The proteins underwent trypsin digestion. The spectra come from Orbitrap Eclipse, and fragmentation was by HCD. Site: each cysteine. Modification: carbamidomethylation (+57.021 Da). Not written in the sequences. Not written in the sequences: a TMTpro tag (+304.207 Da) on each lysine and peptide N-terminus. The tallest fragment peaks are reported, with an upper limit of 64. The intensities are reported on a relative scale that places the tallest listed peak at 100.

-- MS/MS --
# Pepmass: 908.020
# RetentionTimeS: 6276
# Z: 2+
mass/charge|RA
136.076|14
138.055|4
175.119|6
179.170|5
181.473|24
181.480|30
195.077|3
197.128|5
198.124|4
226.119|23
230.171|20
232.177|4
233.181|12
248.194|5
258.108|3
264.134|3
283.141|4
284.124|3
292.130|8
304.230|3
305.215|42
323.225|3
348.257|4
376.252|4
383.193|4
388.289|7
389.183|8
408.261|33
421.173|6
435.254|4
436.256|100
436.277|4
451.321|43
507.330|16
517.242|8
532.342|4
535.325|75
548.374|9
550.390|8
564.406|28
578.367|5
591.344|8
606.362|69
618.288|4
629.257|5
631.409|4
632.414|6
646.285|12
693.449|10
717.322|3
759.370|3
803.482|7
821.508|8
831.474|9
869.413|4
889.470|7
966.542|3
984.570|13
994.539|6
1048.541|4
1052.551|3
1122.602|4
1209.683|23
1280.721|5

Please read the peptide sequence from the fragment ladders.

The neutral mass of the precursor (m/z 908.020, 2+) is 1814.025 Da.

With water plus a proton (19.018) as the starting point, the y ladder from the C-terminus reads:
y1 451.321: +432.303 = K(+304.21)
y2 564.406: +113.085 = L/I
y3 693.449: +129.043 = E
y4 821.508: +128.059 = Q
y5 984.570: +163.062 = Y
y7 1209.683: +225.113 = possibly P + Q (order not shown)
y8 1280.721: +71.038 = A
From the last y ion up to MH+: 534.31 = possibly E + T, or M + V, after taking off the terminal +304.21 (order not shown)

The b ladder begins at 1.007 (a proton) and is read from the N-terminus:
b1 436.256: +435.249 = M with the terminal +304.21
b2 535.325: +99.069 = V
b3 606.362: +71.037 = A
b5 831.474: +225.112 = possibly P + Q (order not shown)
b6 994.539: +163.065 = Y
b7 1122.602: +128.063 = Q
The gap from the last b ion to the whole peptide (MH+, less water) is 674.42, which corresponds to residues not identified by this step

That gives MVA<225.112>YQELK; these steps do not settle the rest. L stands for leucine or isoleucine, which have the same mass.

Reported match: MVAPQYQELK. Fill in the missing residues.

The gap of 225.112 is PQ, calculated 225.111.
The whole peptide comes to 1814.026 Da, against 1814.025 measured.

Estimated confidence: 99%
Interpreted peaks: 451.321 is y1 | 564.406 is y2 | 693.449 is y3 | 821.508 is y4 | 984.570 is y5 | 1209.683 is y7 | 1280.721 is y8 | 436.256 is b1 | 535.325 is b2 | 606.362 is b3 | 831.474 is b5 | 994.539 is b6 | 1122.602 is b7 | 408.261 is a1 | 507.330 is a2 | 578.367 is a3 | 803.482 is a5 | 966.542 is a6 | 198.124 is int(PQ-CO) | 226.119 is int(PQ) | 258.108 is int(QE) | 264.134 is int(QY-CO) | 292.130 is int(QY) | 389.183 is int(PQY) | 421.173 is int(YQE) | 517.242 is int(PQYQ) | 646.285 is int(PQYQE) | 759.370 is int(PQYQEL) | 136.076 is imm. Y | 305.215 is tag ion